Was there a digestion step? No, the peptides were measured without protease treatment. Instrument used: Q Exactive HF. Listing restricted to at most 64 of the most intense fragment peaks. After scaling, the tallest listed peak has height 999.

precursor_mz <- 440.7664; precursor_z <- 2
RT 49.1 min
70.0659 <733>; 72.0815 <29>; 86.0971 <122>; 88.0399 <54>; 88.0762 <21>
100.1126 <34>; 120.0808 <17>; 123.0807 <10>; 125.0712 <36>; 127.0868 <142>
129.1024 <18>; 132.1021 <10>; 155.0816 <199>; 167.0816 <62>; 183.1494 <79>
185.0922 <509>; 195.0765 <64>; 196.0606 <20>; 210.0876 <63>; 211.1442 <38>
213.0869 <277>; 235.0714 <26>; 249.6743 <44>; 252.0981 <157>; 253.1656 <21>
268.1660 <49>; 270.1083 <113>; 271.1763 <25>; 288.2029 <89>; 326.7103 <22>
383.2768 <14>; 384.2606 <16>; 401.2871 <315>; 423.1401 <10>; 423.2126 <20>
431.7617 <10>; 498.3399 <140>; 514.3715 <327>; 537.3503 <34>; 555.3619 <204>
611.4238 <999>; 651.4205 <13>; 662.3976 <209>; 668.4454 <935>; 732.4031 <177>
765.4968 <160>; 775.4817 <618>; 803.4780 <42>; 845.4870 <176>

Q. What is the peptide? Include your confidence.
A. DPGPILRI
Conf.: 99%
Other possibilities: none

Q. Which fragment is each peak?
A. y1 132.10, y2 288.20, y3 401.29, y4 514.37, y5 611.42, y6 668.45, y7 765.50, b2 213.09, b3 270.11, y2-17 271.18, y3-18 383.28, y3-17 384.26, y6-17 651.42, b2-18 195.08, b3-18 252.10, b7-17 732.40, a1 88.04, a2 185.09, prec-18(2+) 431.76, PG-28 internal 127.09, PG internal 155.08, PI-28 internal 183.15, PI internal 211.14, GPI internal 268.17, imm(P) 70.07, imm(L/I) 86.10